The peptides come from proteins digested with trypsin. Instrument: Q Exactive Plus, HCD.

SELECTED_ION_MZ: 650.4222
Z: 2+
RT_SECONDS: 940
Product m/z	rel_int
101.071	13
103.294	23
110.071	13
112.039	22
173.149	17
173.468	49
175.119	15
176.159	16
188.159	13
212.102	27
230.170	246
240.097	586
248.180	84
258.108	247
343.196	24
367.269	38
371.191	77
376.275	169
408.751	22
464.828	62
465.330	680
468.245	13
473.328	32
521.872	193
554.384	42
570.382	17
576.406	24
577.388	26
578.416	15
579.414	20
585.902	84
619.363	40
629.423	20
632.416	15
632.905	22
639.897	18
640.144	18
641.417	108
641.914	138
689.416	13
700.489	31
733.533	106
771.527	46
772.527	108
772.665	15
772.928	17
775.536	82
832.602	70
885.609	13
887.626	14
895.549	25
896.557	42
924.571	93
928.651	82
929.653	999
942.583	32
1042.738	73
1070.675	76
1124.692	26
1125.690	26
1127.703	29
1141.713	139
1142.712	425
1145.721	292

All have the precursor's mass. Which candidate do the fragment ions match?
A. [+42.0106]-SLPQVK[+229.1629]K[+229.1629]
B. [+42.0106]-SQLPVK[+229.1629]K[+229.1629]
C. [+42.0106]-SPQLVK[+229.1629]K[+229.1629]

Select B ([+42.0106]-SQLPVK[+229.1629]K[+229.1629]). Count of matched b and y ions: 6 for A, 12 for B and 6 for C.

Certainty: high, 99%
Annotated peaks: 101.071 imm. Q, 230.170 intact tag, 240.097 b2-H2O+, 258.108 b2+, 343.196 a3+, 371.191 b3+, 376.275 y1+, 465.330 y4++, 468.245 b4+, 521.872 y5++, 554.384 int PVK[+229.1629], 577.388 y6-NH3++, 585.902 y6++, 641.417 precursor-H2O++, 641.914 precursor-NH3++, 733.533 y2+, 832.602 y3+, 924.571 b6+, 929.653 y4+, 1042.738 y5+